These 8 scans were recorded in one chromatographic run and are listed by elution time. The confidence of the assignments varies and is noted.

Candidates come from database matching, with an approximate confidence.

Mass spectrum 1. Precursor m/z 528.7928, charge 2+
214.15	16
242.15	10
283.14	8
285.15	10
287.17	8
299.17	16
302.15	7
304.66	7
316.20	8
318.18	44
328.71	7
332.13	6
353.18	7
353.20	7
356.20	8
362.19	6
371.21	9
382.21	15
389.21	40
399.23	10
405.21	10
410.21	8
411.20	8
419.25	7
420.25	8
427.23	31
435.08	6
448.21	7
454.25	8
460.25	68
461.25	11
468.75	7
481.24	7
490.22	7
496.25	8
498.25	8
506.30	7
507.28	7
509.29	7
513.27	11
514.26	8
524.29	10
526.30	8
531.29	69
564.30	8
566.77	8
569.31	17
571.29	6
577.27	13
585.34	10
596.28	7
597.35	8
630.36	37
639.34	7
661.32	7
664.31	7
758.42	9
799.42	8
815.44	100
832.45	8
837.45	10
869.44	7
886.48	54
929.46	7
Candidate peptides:
- [Carbamidomethyl]-IGAQLGAVDR [20%]
- [Carbamidomethyl]-IGALQGAVDR [5%]
Assigned peaks (first sequence):
242.15 → int LGA
299.17 → b3
389.21 → y3
410.21 → b4-17
427.23 → b4
460.25 → y4
597.35 → b6
630.36 → y6
758.42 → y7
869.44 → y9-17
886.48 → y9

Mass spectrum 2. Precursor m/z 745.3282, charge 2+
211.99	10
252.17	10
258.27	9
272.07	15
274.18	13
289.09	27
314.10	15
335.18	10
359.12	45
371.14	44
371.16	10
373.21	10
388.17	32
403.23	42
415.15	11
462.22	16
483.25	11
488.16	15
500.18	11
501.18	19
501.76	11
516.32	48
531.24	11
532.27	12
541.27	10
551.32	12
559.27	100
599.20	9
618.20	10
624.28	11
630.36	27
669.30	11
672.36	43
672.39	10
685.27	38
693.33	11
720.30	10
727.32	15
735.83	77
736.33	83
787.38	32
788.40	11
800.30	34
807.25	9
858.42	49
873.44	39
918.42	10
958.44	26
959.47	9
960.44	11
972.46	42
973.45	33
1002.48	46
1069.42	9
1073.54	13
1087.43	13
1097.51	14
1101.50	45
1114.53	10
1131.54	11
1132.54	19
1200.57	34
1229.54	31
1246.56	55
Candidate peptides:
- [Carbamidomethyl]-GEDEEENNLEVR [70%]
Assigned peaks:
274.18 → y2
359.12 → b3
403.23 → y3
488.16 → b4
516.32 → y4
599.20 → b5-18
630.36 → y5
736.33 → precursor-18^2
873.44 → y7
1002.48 → y8
1069.42 → b9-18
1087.43 → b9
1131.54 → y9
1229.54 → y10-17
1246.56 → y10

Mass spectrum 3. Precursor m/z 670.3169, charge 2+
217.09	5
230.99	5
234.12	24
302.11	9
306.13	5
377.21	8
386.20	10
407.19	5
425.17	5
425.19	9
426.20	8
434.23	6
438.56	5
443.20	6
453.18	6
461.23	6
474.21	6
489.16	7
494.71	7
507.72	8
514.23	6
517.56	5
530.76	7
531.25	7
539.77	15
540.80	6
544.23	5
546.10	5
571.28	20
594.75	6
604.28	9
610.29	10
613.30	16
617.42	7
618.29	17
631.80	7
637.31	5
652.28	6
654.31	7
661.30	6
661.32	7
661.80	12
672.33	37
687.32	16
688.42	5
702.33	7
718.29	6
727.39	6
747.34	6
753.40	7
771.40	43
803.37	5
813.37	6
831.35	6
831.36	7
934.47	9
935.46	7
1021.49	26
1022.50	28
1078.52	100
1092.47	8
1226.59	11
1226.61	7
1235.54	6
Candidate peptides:
- NFGSYVTHE[Carbamidomethyl]TK [55%]
- NFGSYVTH[Carbamidomethyl]ETK [20%]
Assigned peaks (first sequence):
234.12 → a2
302.11 → b3-17
386.20 → y6^2
434.23 → y3
530.76 → y9-18^2
531.25 → y9-17^2
539.77 → y9^2
571.28 → y4
613.30 → y10^2
654.31 → y5-18
661.32 → precursor-18^2
661.80 → precursor-17^2
672.33 → y5
753.40 → y6-18
771.40 → y6
934.47 → y7
1021.49 → y8
1022.50 → y8 iso1
1078.52 → y9
1092.47 → b9

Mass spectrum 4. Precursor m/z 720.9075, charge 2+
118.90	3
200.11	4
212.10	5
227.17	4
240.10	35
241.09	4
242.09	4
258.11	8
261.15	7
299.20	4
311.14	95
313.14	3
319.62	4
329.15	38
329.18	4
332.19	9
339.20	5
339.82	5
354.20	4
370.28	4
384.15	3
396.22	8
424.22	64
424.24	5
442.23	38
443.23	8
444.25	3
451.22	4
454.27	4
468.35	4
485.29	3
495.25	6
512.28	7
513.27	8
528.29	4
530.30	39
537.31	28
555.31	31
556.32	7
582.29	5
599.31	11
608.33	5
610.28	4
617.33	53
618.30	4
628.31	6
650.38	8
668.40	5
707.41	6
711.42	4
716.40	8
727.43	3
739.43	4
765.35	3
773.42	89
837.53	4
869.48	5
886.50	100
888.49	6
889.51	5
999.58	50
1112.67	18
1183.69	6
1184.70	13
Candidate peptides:
- [Carbamidomethyl]-EAALILGVSPTANK [35%]
- E[Carbamidomethyl]AALILGVSPTANK [15%]
Assigned peaks (first sequence):
227.17 → int LI
240.10 → b2-18
258.11 → b2
261.15 → y2
311.14 → b3-18
329.15 → b3
332.19 → y3
424.22 → b4-18
442.23 → b4
512.28 → y5-18
513.27 → y5-17
530.30 → y5
537.31 → b5-18
555.31 → b5
599.31 → y6-18
617.33 → y6
650.38 → b6-18
668.40 → b6
707.41 → b7-18
716.40 → y7
773.42 → y8
869.48 → y9-17
886.50 → y9
999.58 → y10
1112.67 → y11
1183.69 → y12

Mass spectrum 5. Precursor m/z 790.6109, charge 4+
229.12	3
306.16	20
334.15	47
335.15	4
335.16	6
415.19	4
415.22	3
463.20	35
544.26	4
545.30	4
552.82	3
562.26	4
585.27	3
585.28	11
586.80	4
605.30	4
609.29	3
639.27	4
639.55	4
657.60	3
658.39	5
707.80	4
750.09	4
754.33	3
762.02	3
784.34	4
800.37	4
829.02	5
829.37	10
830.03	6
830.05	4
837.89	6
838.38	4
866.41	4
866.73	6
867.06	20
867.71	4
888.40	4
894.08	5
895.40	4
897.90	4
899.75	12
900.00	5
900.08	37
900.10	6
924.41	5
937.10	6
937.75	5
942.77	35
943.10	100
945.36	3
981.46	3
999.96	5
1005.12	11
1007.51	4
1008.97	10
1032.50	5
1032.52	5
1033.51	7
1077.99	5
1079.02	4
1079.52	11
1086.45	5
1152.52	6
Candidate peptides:
- FWEVISDEH[Carbamidomethyl]GIDPTGSYHGDSDLQLER [20%]
- FWEVISDEHGID[Carbamidomethyl]PTGSYHGDSDLQLER [5%]
Assigned peaks (first sequence):
306.16 → a2
334.15 → b2
415.19 → int WEV
415.22 → int VISD
463.20 → b3
544.26 → b4-18
545.30 → y4
562.26 → b4
585.28 → y10^2
658.39 → y5
829.02 → y22^3
829.37 → y15-17^2
837.89 → y15^2
866.73 → y23^3
895.40 → y16^2
899.75 → y24^3
900.08 → y24^3 iso1
942.77 → y25^3
943.10 → y25^3 iso1
1032.50 → y9
1152.52 → y10-17

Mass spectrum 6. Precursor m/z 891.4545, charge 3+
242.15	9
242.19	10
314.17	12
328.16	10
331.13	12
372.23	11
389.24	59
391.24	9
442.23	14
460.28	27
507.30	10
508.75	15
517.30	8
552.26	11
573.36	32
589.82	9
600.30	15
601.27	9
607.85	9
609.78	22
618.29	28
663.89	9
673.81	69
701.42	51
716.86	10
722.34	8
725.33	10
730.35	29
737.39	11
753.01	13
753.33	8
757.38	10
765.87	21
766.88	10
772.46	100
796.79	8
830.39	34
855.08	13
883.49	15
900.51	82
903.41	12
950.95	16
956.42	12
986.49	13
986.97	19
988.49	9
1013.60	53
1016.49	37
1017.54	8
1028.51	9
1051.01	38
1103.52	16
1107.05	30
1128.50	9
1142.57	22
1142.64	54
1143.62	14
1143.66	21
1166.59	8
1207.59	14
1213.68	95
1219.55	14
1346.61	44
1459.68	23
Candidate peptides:
- KLEGD[Carbamidomethyl]STDLSDQIAELQAQIAELK [30%]
- KLE[Carbamidomethyl]GDSTDLSDQIAELQAQIAELK [30%]
- [Carbamidomethyl]-KLEGDSTDLSDQIAELQAQIAELK [5%]
- K[Carbamidomethyl]LEGDSTDLSDQIAELQAQIAELK [5%]
Assigned peaks (first sequence):
242.15 → int QI
242.19 → b2
314.17 → int IAE
328.16 → int QAQ
389.24 → y3
460.28 → y4
507.30 → y9^2
508.75 → b9^2
552.26 → b10^2
573.36 → y5
600.30 → b5
601.27 → b11-17^2
609.78 → b11^2
663.89 → y12^2
673.81 → b12^2
701.42 → y6
730.35 → b13^2
765.87 → b14^2
772.46 → y7
830.39 → b15^2
883.49 → y8-17
900.51 → y8
903.41 → b8
950.95 → b17^2
986.49 → b18^2
988.49 → a9
1013.60 → y9
1016.49 → b9
1103.52 → b10
1107.05 → b20^2
1142.57 → b21^2
1142.64 → y10
1207.59 → y22-17^2
1213.68 → y11
1346.61 → b12
1459.68 → b13

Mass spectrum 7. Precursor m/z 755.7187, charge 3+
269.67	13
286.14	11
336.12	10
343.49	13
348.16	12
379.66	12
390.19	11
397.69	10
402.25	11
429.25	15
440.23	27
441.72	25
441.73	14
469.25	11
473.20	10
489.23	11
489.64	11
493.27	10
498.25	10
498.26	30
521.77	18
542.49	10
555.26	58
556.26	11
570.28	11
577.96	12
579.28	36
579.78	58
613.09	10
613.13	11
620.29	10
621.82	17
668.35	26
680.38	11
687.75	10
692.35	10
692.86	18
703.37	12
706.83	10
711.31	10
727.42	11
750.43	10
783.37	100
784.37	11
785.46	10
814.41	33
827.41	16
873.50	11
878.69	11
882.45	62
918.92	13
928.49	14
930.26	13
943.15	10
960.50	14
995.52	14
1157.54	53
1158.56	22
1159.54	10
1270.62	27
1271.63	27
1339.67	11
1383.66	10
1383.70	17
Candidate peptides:
- [Carbamidomethyl]-NRLQQELDDLTVDLDHQR [15%]
- NRLQQELD[Carbamidomethyl]DLTVDLDHQR [5%]
- NRLQQELDD[Carbamidomethyl]LTVDLDHQR [5%]
Assigned peaks (first sequence):
440.23 → y3
441.72 → y7^2
555.26 → y4
668.35 → y5
692.35 → b11^2
783.37 → y6
882.45 → y7
1383.70 → b11

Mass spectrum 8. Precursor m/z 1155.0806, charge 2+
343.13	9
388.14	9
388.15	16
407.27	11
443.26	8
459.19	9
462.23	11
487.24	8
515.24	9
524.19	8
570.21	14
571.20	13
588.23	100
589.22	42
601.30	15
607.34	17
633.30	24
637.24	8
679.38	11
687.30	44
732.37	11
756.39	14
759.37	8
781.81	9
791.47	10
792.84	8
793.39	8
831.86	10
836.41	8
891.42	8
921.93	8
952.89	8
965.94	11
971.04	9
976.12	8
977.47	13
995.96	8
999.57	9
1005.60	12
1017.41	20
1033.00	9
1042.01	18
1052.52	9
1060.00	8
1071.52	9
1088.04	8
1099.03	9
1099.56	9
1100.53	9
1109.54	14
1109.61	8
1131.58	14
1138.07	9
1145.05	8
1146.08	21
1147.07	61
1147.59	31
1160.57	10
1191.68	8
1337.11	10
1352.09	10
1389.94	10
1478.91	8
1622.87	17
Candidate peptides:
- [Carbamidomethyl]-SQDAEVGDGTTSVTLLAAEFLK [40%]
Assigned peaks:
388.15 → b3
407.27 → y3
459.19 → b4
570.21 → b5-18
571.20 → b5-17
588.23 → b5
607.34 → y5
687.30 → b6
791.47 → y7
1005.60 → y9
1017.41 → b10
1146.08 → precursor-18^2
1191.68 → y11
1622.87 → y16

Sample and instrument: Sample source (organism): Homo sapiens. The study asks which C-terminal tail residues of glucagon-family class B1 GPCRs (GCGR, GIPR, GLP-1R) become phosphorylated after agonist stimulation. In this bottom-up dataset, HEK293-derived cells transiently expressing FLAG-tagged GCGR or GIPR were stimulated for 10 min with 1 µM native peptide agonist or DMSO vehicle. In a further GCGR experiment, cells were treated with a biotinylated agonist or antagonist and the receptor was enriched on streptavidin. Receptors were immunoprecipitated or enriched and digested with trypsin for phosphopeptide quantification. The sample: strain: FreeStyle 293-F; material: cells; treatment: vehicle (DMSO); time: 10 min. Digestion enzyme: trypsin.